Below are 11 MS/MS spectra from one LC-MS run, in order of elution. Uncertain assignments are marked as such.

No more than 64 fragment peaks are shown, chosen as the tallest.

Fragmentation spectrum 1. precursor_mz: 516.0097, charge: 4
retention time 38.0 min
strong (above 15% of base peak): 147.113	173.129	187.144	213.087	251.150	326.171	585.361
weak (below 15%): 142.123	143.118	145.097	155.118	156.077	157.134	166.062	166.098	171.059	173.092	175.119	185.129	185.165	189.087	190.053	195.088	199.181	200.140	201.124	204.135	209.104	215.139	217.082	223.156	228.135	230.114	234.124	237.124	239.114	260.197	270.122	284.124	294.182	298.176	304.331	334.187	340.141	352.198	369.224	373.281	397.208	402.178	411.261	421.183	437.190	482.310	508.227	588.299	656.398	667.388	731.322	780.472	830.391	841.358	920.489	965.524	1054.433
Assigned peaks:
ion	m/z
y1 +K	147.113
y2 +I	260.197
y3 +I	373.281
y3^2	187.144
y5 +PD	585.361
y6 +A	656.398
b2 +TI	215.139
b3 +H	352.198
b3-H2O	334.187
int APD	284.124
int PDI	326.171
int APDI	397.208
int HTY	402.178
int HAPD	421.183
Peptide candidates:
1. TIHTYHSEGAGGGHAPDIIK (90%)
Mods: none

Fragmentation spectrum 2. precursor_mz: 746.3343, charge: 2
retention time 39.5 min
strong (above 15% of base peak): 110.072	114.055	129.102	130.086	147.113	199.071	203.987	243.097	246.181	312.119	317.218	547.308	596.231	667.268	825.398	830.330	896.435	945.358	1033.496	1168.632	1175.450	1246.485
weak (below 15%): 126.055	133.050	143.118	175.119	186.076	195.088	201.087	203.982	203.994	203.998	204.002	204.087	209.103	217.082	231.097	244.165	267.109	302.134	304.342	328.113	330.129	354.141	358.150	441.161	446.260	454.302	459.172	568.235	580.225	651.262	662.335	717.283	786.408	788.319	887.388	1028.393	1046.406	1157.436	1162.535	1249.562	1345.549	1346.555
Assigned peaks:
ion	m/z
y1 +K	147.113
y2 +V	246.181
y3 +A	317.218
y4 +E	446.260
y5 +T	547.308
y6 +D	662.335
y7 +Y	825.398
y8 +A	896.435
y9 +H	1033.496
y10 +E	1162.535
y11 +S	1249.562
b1 +(ac)-A	114.055
b2 +E	243.097
b3 +S	330.129
b4 +E	459.172
b5 +H	596.231
b6 +A	667.268
b7 +Y	830.330
b8 +D	945.358
b9 +T	1046.406
b10 +E	1175.450
b11 +A	1246.485
b12 +V	1345.549
y1-H2O	129.102
y1-NH3	130.086
b3-H2O	312.119
b4-H2O	441.161
b9-H2O	1028.393
b10-H2O	1157.436
a3	302.134
a5	568.235
int ES-H2O	199.071
int EA	201.087
int HA	209.103
int ES	217.082
int TE	231.097
int EH	267.109
int SEH	354.141
immonium H	110.072
b12 isotope	1346.555
Peptide candidates:
1. (ac)-AESEHAYDTEAVK (99%)
Mods: acetylation on the N-terminus

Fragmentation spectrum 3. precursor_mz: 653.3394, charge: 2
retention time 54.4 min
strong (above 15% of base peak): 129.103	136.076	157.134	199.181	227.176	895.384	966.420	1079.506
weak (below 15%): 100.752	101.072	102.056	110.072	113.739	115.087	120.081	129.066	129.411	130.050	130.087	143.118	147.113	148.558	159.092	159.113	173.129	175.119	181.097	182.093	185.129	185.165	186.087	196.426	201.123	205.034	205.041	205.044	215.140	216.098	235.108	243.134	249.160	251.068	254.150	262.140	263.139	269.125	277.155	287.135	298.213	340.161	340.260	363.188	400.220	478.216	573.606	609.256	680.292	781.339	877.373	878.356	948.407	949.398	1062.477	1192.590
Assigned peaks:
ion	m/z
y1 +K	147.113
y2 +D	262.140
y3 +T	363.188
y4 +D	478.216
y5 +M	609.256
y6 +A	680.292
y7 +T	781.339
y8 +N	895.384
y9 +A	966.420
y10 +I	1079.506
y11 +L	1192.590
b2 +IL	227.176
b3 +I	340.260
y1-H2O	129.103
y1-NH3	130.087
y8-H2O	877.373
y8-NH3	878.356
y9-H2O	948.407
y9-NH3	949.398
y10-NH3	1062.477
a2	199.181
int IA-CO	157.134
int IA	185.129
int AN	186.087
int NT	216.098
int ANT-H2O	269.125
int ANT	287.135
int LIA	298.213
int IANT	400.220
Peptide candidates:
1. ILIANTAMDTDK (99%)
Mods: none

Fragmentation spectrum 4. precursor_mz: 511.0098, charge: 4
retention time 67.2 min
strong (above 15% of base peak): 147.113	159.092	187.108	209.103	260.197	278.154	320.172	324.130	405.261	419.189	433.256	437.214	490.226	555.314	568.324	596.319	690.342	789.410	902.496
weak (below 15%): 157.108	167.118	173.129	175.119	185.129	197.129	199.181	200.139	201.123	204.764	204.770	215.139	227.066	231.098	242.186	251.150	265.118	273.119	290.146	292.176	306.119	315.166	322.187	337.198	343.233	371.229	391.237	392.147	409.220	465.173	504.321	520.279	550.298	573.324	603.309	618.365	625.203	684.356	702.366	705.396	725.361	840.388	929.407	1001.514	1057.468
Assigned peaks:
ion	m/z
y1 +K	147.113
y2 +L	260.197
b2 +RY	320.172
b3 +I	433.256
b4 +Y	596.319
b5 +E	725.361
b6 +D	840.388
y2-H2O	242.186
y3-NH3	371.229
a2	292.176
a3	405.261
a4	568.324
immonium W	159.092
Peptide candidates:
1. RYIYEDVDRQWEQLK (99%)
Mods: none

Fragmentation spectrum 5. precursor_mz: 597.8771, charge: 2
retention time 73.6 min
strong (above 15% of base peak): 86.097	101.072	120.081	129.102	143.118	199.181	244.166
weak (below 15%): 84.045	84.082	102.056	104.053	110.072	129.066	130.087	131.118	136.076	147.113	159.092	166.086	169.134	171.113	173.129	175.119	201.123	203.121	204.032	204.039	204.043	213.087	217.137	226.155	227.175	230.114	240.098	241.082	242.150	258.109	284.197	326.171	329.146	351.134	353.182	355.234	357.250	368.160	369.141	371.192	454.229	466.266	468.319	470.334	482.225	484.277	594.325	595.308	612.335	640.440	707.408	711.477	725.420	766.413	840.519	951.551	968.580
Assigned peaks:
ion	m/z
y1 +K	147.113
y2 +P	244.166
y3 +I	357.250
y4 +L	470.334
y6 +GI	640.440
y7 +A	711.477
y8 +E	840.519
y9 +Q	968.580
b2 +LL	227.175
b3 +Q	355.234
b4 +E	484.277
b6 +AG	612.335
b7 +I	725.420
y1-H2O	129.102
y1-NH3	130.087
y2-H2O	226.155
y9-NH3	951.551
b4-H2O	466.266
b6-H2O	594.325
b6-NH3	595.308
b7-H2O	707.408
a2	199.181
int AG	129.066
int GI-CO	143.118
int GI	171.113
int QE-CO	230.114
int QE-H2O	240.098
int LQ	242.150
int QE	258.109
int GIL	284.197
int QEA	329.146
int LQE-H2O	353.182
int LQE	371.192
immonium E-H2O	84.045
immonium K-NH3	84.082
immonium L/I	86.097
immonium Q	101.072
immonium E	102.056
Peptide candidates:
1. LLQEAGILIPK (99%)
Mods: none

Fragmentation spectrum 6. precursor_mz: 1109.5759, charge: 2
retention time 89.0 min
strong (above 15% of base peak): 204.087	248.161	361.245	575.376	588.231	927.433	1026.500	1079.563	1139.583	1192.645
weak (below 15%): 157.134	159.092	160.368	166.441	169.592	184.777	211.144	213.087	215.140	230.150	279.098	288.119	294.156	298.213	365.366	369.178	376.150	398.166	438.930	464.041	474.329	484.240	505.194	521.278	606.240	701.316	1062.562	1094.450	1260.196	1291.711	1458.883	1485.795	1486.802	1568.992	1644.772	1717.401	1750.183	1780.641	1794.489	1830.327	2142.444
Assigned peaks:
ion	m/z
y2 +TK	248.161
y3 +L	361.245
y4 +L	474.329
y5 +T	575.376
y9	1079.563
y10 +I	1192.645
y11 +V	1291.711
y13 +GH	1485.795
b10	927.433
b11 +V	1026.500
b12 +I	1139.583
b4-H2O	369.178
a3	230.150
int IP	211.144
int PD	213.087
int TL	215.140
int DY	279.098
int SEA	288.119
int GHV	294.156
int PDY	376.150
int PDYE	505.194
int PDYET	606.240
y13 isotope	1486.802
Peptide candidates:
1. GLSEAAGFGHVIPDYETLLTK (90%)
Mods: none

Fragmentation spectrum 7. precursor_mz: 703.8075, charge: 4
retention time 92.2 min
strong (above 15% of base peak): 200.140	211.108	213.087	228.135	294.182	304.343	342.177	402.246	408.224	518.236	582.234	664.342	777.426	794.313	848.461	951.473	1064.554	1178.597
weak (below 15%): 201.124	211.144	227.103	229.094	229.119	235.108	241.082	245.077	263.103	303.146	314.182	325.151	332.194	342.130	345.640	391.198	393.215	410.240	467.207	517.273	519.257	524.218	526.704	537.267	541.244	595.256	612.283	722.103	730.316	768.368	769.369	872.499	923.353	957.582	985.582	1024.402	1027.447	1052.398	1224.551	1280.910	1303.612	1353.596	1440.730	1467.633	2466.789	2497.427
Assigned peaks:
ion	m/z
y2 +FK	294.182
y3 +N	408.224
y4 +E	537.267
b3 +YRM(ox)	467.207
b4 +D	582.234
b6 +PD	794.313
b7 +E	923.353
b8 +E	1052.398
b8^2	526.704
y3-NH3	391.198
y4-H2O	519.257
b2-NH3	303.146
b4-CH4SO	518.236
b6-CH4SO	730.316
a8	1024.402
int PDE	342.130
Peptide candidates:
1. YRM(ox)DPDEEFDEDSLRDFVENFK (90%)
Mods: oxidation on M3

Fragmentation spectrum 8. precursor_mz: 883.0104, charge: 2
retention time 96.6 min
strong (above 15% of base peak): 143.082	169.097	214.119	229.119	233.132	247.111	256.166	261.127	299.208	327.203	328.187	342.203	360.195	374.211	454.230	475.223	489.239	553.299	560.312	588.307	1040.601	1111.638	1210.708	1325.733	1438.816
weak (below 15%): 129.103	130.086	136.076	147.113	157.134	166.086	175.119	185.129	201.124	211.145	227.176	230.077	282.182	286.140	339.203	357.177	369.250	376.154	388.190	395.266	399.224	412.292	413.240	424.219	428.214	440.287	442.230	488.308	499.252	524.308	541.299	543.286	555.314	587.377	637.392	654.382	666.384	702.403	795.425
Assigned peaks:
ion	m/z
y1 +K	147.113
y4 +IEV	488.308
y5 +V	587.377
y6 +D	702.403
y9 +PLQ	1040.601
y10 +A	1111.638
y11 +V	1210.708
y12 +D	1325.733
y13 +L	1438.816
b2 +AA	143.082
b3 +A	214.119
b4 +L	327.203
b5 +L	440.287
b6 +D	555.314
b7 +V	654.382
y1-H2O	129.103
y1-NH3	130.086
a4	299.208
a5	412.292
int AAL	256.166
int APL	282.182
int DVA	286.140
int LDV	328.187
int PLQ	339.203
int LLD	342.203
int LQD	357.177
int AALL	369.250
int LDVA	399.224
int ALLD	413.240
int PLQD	454.230
int PLQDV	553.299
int PLQDVI	666.384
Peptide candidates:
1. AAALLDVAPLQDVIEVK (99%)
Mods: none

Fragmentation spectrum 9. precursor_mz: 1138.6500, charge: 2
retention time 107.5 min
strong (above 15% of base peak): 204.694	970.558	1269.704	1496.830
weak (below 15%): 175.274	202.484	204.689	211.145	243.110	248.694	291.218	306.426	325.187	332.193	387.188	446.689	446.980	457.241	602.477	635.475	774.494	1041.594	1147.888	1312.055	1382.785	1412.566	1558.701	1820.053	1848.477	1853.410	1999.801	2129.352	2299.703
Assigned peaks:
ion	m/z
y4	332.193
y10	970.558
y11 +A	1041.594
y13 +DI	1269.704
y14 +I	1382.785
y15 +N	1496.830
y18 +PIL	1820.053
b4	457.241
b3-H2O	325.187
Peptide candidates:
1. TLQNPILNIDIAPTVVELAGGK (90%)
Mods: none

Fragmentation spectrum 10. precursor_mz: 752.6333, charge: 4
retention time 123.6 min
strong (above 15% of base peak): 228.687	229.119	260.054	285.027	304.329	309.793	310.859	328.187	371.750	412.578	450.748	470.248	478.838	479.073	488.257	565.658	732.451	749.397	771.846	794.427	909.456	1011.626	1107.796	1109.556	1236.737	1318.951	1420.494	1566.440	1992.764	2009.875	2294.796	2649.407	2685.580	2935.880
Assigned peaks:
ion	m/z
y4	470.248
y7 +PQV	794.427
y8 +D	909.456
b2 +DL	229.119
b3 +V	328.187
Peptide candidates:
1. DLVMLLYETSLLSSGFTLDDPQVHASR (60%)

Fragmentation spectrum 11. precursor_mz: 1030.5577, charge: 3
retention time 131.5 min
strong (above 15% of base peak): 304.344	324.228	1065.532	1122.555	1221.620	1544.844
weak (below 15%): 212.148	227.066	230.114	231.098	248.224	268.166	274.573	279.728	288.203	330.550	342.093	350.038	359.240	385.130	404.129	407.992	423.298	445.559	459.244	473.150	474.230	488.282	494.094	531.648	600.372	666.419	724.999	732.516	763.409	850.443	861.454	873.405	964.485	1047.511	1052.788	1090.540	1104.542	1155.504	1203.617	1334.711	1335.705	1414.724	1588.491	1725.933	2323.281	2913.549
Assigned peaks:
ion	m/z
y2 +LR	288.203
y3 +A	359.240
y4 +E	488.282
y7 +GFA	763.409
y8 +S	850.443
y9 +N	964.485
y10 +T	1065.532
y11 +G	1122.555
y12 +V	1221.620
y13 +L	1334.711
y15 +PI	1544.844
b2 +TE	231.098
b11	1090.540
b12 +L	1203.617
y9-NH3^2	474.230
y11-H2O	1104.542
b15-H2O	1414.724
int TAG	230.114
int GLP	268.166
int LPI	324.228
int PILV	423.298
y13 isotope	1335.705
Peptide candidates:
1. TEGFGLTALEALTAGLPILVGTNSGFAEALR (90%)
Mods: none

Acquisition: Digestion: trypsin. For these measurements the instrument was Q Exactive.